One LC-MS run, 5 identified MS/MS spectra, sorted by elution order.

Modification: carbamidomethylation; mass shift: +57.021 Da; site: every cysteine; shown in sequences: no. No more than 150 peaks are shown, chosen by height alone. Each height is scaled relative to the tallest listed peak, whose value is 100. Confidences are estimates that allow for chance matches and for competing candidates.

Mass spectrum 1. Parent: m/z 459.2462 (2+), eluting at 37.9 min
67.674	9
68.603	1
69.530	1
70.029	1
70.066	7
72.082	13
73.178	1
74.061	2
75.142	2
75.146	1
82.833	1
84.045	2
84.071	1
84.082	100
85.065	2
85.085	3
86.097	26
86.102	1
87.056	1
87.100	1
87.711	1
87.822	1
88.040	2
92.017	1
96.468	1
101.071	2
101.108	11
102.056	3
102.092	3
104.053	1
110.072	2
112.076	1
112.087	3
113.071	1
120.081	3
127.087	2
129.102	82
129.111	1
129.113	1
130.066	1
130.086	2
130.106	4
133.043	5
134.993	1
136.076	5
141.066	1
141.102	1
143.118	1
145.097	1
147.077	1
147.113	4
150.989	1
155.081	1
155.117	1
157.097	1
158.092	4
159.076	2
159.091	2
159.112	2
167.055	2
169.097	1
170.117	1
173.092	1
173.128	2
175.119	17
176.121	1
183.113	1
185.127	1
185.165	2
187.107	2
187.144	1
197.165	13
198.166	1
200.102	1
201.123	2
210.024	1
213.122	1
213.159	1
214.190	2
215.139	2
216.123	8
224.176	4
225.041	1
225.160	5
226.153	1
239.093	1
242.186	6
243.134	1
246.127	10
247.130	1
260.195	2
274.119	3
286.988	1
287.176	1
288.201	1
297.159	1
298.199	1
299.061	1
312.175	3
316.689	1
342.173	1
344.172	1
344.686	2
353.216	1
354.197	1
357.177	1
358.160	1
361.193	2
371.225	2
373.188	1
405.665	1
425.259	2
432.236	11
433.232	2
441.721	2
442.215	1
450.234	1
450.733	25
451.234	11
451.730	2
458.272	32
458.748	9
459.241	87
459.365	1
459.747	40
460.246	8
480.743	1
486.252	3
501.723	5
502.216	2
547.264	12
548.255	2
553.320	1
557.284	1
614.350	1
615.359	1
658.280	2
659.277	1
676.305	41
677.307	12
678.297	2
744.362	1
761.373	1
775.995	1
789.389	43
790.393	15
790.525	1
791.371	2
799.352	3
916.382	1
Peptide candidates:
1) KLEDAWR (confident)
Peak identities: 84.045 is E-H2O immonium; 84.082 is K-NH3 immonium; 85.085 is K-NH3 immonium+i; 86.097 is L/I immonium; 87.100 is L/I immonium+i; 88.040 is D immonium; 101.108 is a1; 102.056 is E immonium; 112.087 is R-NH3 immonium; 129.113 is R immonium; 158.092 is y1-NH3; 159.091 is W immonium; 175.119 is y1; 176.121 is y1+i; 214.190 is a2; 224.176 is b2-H2O; 225.160 is b2-NH3; 242.186 is b2; 344.172 is y2-NH3; 353.216 is b3-H2O; 358.160 is int(LED); 371.225 is b3; 432.236 is y3; 450.733 is precursor-NH3²⁺; 451.234 is precursor-NH3²⁺+i; 486.252 is b4; 547.264 is y4; 676.305 is y5; 677.307 is y5+i; 789.389 is y6; 790.393 is y6+i

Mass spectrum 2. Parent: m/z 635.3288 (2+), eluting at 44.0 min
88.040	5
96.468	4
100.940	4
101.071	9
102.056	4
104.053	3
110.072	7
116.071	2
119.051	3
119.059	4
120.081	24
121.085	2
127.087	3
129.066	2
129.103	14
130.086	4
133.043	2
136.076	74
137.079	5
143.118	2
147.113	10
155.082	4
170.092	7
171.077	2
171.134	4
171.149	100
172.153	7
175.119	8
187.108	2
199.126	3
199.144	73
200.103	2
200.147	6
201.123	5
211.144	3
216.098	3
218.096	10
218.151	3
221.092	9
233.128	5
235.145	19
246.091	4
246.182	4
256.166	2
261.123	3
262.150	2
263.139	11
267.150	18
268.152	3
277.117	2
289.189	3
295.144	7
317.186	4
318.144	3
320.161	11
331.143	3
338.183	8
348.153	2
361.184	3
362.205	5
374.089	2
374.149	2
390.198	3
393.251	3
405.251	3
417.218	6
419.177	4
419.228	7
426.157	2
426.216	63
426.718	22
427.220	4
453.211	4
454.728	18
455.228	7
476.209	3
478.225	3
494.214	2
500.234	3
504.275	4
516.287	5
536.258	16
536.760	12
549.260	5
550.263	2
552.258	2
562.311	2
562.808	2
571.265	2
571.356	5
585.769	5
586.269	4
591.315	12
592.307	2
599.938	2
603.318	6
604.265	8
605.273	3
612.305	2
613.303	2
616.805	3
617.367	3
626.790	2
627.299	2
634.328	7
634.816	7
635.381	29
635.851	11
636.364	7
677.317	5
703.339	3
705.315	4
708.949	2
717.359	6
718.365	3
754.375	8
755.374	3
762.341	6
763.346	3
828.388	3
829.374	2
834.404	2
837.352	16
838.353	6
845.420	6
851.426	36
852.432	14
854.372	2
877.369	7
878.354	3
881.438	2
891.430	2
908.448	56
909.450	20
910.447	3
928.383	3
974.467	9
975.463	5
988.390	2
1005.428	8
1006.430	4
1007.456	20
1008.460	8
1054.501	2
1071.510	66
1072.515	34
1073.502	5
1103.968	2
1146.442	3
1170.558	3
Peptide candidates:
1) VVYGPYSNTAAK (confident)
Peak identities: 127.087 is int(GP-CO); 129.103 is y1-H2O; 130.086 is y1-NH3; 136.076 is Y immonium; 137.079 is Y immonium+i; 147.113 is y1; 155.082 is int(GP); 171.149 is a2; 172.153 is a2+i; 199.144 is b2; 200.147 is b2+i; 201.123 is y2-NH3; 216.098 is int(NT); 218.151 is y2; 221.092 is int(YG); 233.128 is int(PY-CO); 235.145 is int(VY-CO); 261.123 is int(PY); 263.139 is int(VY); 289.189 is y3; 318.144 is int(YGP); 320.161 is int(VYG); 348.153 is int(PYS); 362.205 is b3; 417.218 is y8-H2O²⁺; 419.228 is b4; 426.216 is y8²⁺; 426.718 is y8²⁺+i; 427.220 is y8²⁺+2i; 454.728 is y9²⁺; 455.228 is y9²⁺+i; 504.275 is y5; 516.287 is b5; 536.258 is y10²⁺; 536.760 is y10²⁺+i; 591.315 is y6; 754.375 is y7; 755.374 is y7+i; 834.404 is y8-NH3; 851.426 is y8; 852.432 is y8+i; 891.430 is y9-NH3; 908.448 is y9; 909.450 is y9+i; 910.447 is y9+2i; 1071.510 is y10; 1072.515 is y10+i
Further peaks fit a co-eluting peptide: LM[+15.9949]DVHGDSGVATVGADGER (3+), giving 175.119 is y1; 361.184 is y3; 476.209 is y4; 604.265 is y6; 703.339 is y7; 928.383 is b9

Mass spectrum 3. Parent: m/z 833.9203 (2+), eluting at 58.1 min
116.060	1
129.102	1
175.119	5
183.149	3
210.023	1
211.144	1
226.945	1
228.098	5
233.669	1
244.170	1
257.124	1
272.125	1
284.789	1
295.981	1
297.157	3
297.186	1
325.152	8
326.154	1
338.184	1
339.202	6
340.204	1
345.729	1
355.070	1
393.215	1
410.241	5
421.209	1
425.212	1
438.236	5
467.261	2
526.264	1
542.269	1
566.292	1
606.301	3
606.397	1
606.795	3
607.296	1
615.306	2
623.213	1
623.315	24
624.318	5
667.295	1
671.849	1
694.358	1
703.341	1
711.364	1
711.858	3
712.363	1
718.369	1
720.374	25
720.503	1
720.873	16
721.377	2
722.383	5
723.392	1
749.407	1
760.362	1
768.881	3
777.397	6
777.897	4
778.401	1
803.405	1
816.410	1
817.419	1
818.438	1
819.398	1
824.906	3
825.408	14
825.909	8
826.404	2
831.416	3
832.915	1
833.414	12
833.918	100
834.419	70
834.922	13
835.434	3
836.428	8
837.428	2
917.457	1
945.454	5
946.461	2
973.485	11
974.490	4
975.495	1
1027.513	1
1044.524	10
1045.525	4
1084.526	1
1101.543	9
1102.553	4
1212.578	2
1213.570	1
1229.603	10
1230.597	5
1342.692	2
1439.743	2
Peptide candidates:
1) [+42.0106]-ANPIQQHNVPTSYR (confident)
Peak identities: 175.119 is y1; 183.149 is int(PI-CO); 211.144 is int(PI); 228.098 is b2; 257.124 is int(QQ); 297.157 is a3; 325.152 is b3; 326.154 is b3+i; 338.184 is y2; 339.202 is int(PIQ); 340.204 is int(PIQ)+i; 410.241 is a4; 421.209 is b4-NH3; 425.212 is y3; 438.236 is b4; 467.261 is int(PIQQ); 526.264 is y4; 542.269 is y9-H2O²⁺; 566.292 is b5; 606.301 is y10-H2O²⁺; 606.795 is y10-NH3²⁺; 607.296 is y10-NH3²⁺+i; 615.306 is y10²⁺; 623.315 is y5; 624.318 is y5+i; 671.849 is y11²⁺; 694.358 is b6; 711.364 is y12-H2O²⁺; 711.858 is y12-NH3²⁺; 712.363 is y12-NH3²⁺+i; 718.369 is int(PIQQHN); 720.374 is y12²⁺; 720.873 is y12²⁺+i; 721.377 is y12²⁺+2i; 722.383 is y6; 723.392 is y6+i; 768.881 is y13-NH3²⁺; 777.397 is y13²⁺; 777.897 is y13²⁺+i; 778.401 is y13²⁺+2i; 819.398 is y7-NH3; 824.906 is precursor-H2O²⁺; 825.408 is precursor-NH3²⁺; 825.909 is precursor-NH3²⁺+i; 826.404 is precursor-NH3²⁺+2i; 831.416 is b7; 833.918 is precursor²⁺; 834.419 is precursor²⁺+i; 834.922 is precursor²⁺+2i; 836.428 is y7; 837.428 is y7+i; 917.457 is a8; 945.454 is b8; 946.461 is b8+i; 973.485 is y8; 974.490 is y8+i; 975.495 is y8+2i; 1044.524 is b9; 1045.525 is b9+i; 1084.526 is y9-NH3; 1101.543 is y9; 1102.553 is y9+i; 1212.578 is y10-NH3; 1229.603 is y10; 1230.597 is y10+i; 1342.692 is y11; 1439.743 is y12

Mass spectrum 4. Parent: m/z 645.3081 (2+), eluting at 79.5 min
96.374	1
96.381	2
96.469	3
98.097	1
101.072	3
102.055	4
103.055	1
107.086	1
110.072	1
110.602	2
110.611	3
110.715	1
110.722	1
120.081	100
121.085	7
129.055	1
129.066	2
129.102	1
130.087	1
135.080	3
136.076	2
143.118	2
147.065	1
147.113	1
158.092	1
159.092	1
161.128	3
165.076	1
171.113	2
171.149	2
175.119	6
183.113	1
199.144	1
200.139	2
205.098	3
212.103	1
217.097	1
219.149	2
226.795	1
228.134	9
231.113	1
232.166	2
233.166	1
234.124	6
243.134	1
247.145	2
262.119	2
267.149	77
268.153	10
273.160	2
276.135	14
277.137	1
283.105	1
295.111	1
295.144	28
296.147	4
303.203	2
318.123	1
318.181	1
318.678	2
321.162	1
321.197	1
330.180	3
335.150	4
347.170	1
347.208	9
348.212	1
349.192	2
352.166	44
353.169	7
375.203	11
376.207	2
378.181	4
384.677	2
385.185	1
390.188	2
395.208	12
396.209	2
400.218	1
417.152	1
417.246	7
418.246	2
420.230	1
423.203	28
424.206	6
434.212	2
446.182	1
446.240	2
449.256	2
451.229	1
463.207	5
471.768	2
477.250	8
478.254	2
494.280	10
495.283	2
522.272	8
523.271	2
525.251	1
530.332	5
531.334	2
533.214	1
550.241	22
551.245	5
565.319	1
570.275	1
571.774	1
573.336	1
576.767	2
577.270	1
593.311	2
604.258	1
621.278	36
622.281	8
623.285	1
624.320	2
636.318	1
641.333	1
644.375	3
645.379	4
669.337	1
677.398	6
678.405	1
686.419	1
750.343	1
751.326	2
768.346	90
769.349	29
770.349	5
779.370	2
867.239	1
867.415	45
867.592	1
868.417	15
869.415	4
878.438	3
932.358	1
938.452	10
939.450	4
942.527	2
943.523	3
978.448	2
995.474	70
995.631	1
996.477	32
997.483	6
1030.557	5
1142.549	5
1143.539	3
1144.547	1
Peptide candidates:
1) FFGAVFASQCR (confident)
Peak identities: 101.072 is Q immonium; 120.081 is F immonium; 121.085 is F immonium+i; 129.066 is int(GA); 143.118 is int(AV-CO); 158.092 is y1-NH3; 171.113 is int(AV); 175.119 is y1; 205.098 is int(FG); 219.149 is int(VF-CO); 228.134 is int(GAV); 247.145 is int(VF); 267.149 is a2; 268.153 is a2+i; 276.135 is int(FGA); 277.137 is int(FGA)+i; 295.144 is b2; 296.147 is b2+i; 318.123 is y2-NH3; 318.181 is int(AVF); 335.150 is y2; 352.166 is b3; 353.169 is b3+i; 375.203 is int(FGAV); 376.207 is int(FGAV)+i; 384.677 is y6²⁺; 395.208 is a4; 396.209 is a4+i; 423.203 is b4; 424.206 is b4+i; 434.212 is y7²⁺; 446.182 is y3-NH3; 463.207 is y3; 494.280 is a5; 495.283 is a5+i; 522.272 is b5; 523.271 is b5+i; 533.214 is y4-NH3; 550.241 is y4; 551.245 is y4+i; 571.774 is y10²⁺; 621.278 is y5; 622.281 is y5+i; 623.285 is y5+2i; 669.337 is b6; 750.343 is y6-H2O; 751.326 is y6-NH3; 768.346 is y6; 769.349 is y6+i; 770.349 is y6+2i; 867.415 is y7; 868.417 is y7+i; 869.415 is y7+2i; 938.452 is y8; 939.450 is y8+i; 978.448 is y9-NH3; 995.474 is y9; 996.477 is y9+i; 997.483 is y9+2i; 1142.549 is y10

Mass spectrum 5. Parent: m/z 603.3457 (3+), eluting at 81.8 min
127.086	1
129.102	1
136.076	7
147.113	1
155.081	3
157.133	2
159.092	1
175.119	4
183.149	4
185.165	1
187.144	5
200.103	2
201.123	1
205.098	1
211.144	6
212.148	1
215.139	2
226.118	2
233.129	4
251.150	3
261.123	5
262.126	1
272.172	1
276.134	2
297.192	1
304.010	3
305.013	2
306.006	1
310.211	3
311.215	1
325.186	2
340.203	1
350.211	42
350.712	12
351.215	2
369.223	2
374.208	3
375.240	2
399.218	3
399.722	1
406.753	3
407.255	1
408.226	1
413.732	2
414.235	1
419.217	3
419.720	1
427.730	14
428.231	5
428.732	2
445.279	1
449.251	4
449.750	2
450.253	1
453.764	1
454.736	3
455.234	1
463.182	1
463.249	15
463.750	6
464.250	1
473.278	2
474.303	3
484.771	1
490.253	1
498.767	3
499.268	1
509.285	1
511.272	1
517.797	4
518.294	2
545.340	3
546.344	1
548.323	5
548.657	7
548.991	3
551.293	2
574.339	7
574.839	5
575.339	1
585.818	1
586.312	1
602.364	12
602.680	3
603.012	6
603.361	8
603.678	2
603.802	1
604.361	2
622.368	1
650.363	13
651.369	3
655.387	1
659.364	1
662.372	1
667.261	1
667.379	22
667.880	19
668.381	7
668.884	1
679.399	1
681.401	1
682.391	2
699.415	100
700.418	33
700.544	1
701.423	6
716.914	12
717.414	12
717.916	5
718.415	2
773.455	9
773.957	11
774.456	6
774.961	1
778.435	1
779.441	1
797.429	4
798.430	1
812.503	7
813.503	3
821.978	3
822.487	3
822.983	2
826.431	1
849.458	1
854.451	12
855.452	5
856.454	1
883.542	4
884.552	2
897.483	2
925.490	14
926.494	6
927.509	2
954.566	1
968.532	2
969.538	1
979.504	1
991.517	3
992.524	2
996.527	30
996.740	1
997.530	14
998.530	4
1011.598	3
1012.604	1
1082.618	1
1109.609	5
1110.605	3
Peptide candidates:
1) LHVSNVFGAALPGAVTVR (confident)
Peak identities: 127.086 is int(PG-CO); 155.081 is int(PG); 175.119 is y1; 183.149 is int(LP-CO); 200.103 is int(GAA); 201.123 is int(VT); 205.098 is int(FG); 211.144 is int(LP); 212.148 is int(LP)+i; 226.118 is int(PGA); 251.150 is b2; 276.134 is int(FGA); 325.186 is int(PGAV); 350.211 is y7²⁺; 350.712 is y7²⁺+i; 351.215 is y7²⁺+2i; 399.218 is b7²⁺; 399.722 is b7²⁺+i; 406.753 is y8²⁺; 407.255 is y8²⁺+i; 419.217 is b8-NH3²⁺; 419.720 is b8-NH3²⁺+i; 427.730 is b8²⁺; 428.231 is b8²⁺+i; 428.732 is b8²⁺+2i; 454.736 is b9-NH3²⁺; 455.234 is b9-NH3²⁺+i; 463.249 is b9²⁺; 463.750 is b9²⁺+i; 464.250 is b9²⁺+2i; 474.303 is y4; 490.253 is b10-NH3²⁺; 498.767 is b10²⁺; 499.268 is b10²⁺+i; 545.340 is y5; 546.344 is y5+i; 551.293 is b5; 622.368 is a6; 650.363 is b6; 651.369 is b6+i; 681.401 is y7-H2O; 682.391 is y7-NH3; 699.415 is y7; 700.418 is y7+i; 701.423 is y7+2i; 797.429 is b7; 798.430 is b7+i; 812.503 is y8; 813.503 is y8+i; 854.451 is b8; 855.452 is b8+i; 856.454 is b8+2i; 883.542 is y9; 884.552 is y9+i; 925.490 is b9; 926.494 is b9+i; 954.566 is y10; 968.532 is a10; 969.538 is a10+i; 979.504 is b10-NH3; 996.527 is b10; 997.530 is b10+i; 998.530 is b10+2i; 1011.598 is y11; 1012.604 is y11+i; 1109.609 is b11; 1110.605 is b11+i

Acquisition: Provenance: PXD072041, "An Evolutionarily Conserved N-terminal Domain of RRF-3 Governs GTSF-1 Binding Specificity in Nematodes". Species in the dataset: Caenorhabditis briggsae and Pristionchus pacificus. Digestion was done with trypsin. The fragmentation method was HCD, and the measurements were made on Q Exactive Plus.